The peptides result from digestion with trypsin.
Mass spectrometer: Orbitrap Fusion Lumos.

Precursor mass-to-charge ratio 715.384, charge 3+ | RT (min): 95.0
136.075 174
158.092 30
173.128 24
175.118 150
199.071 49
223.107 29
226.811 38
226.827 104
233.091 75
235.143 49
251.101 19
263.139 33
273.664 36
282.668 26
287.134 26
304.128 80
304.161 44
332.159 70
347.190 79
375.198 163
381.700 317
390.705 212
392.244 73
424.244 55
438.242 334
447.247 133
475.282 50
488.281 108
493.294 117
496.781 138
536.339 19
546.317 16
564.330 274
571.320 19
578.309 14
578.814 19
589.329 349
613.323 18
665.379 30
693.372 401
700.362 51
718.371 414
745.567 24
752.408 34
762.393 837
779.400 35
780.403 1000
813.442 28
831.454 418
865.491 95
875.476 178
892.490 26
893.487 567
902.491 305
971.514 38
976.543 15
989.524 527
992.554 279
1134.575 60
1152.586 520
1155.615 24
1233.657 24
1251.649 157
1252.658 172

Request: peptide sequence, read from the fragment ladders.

The precursor's neutral mass is 2143.130 Da, given m/z 715.384 and charge 3+.

y series, read from the C-terminus, beginning at water plus a proton (19.018):
y1 175.118: +156.100 = R
y2 304.161: +129.043 = possibly E
y3 375.198: +71.037 = A
y4 488.281: +113.083 = L/I
y5 589.329: +101.048 = T
y6 718.371: +129.042 = E
y7 831.454: +113.083 = L/I
y8 902.491: +71.037 = A
y9 989.524: +87.033 = S
y10 1152.586: +163.062 = Y
y11 1251.649: +99.063 = V
From the last y ion to the intact peptide (MH+): 892.49 = an unassigned stretch

b ladder from the N-terminus, baseline proton = 1.007:
b1 392.244: +391.237 = S with the terminal +304.21
b2 493.294: +101.050 = T
b3 564.330: +71.036 = A
b4 693.372: +129.042 = E
b5 780.403: +87.031 = S
b6 893.487: +113.084 = L/I
b7 992.554: +99.067 = V
b8 1155.615: +163.061 = Y

From these steps alone: (tmtpro)-STAESLVYSALETLA{129.043}R. L is written for L/I.

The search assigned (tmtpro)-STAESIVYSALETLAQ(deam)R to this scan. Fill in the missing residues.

- Q(deam): calculated 129.043, observed 129.043
The peptide's calculated mass is 2143.133 Da.

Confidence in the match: high, 99%
Peak annotations: 780.40: b5 | 762.39: b5-18 | 893.49: b6 | 989.52: y9 | 1152.59: y10 | 831.45: y7 | 718.37: y6 | 693.37: b4 | 589.33: y5 | 902.49: y8 | 992.55: b7 | 564.33: b3 | 875.48: b6-18 | 136.08: immonium Y | 1252.66: y11 iso1 | 375.20: y3 | 1251.65: y11 | 175.12: y1 | 493.29: b2 | 488.28: y4 | 865.49: a6 | 233.09: internal YS-18 | 392.24: b1 | 1134.58: y10-18 | 700.36: y6-18 | 475.28: b2-18 | 235.14: internal VY-28 | 304.16: y2 | 971.51: y9-18 | 752.41: a5 | 263.14: internal VY | 158.09: y1-17 | 665.38: a4 | 223.11: internal YS-28 | 813.44: y7-18 | 287.13: y2-17 | 1155.62: b8 | 251.10: internal YS | 536.34: a3 | 571.32: y5-18 | 546.32: b3-18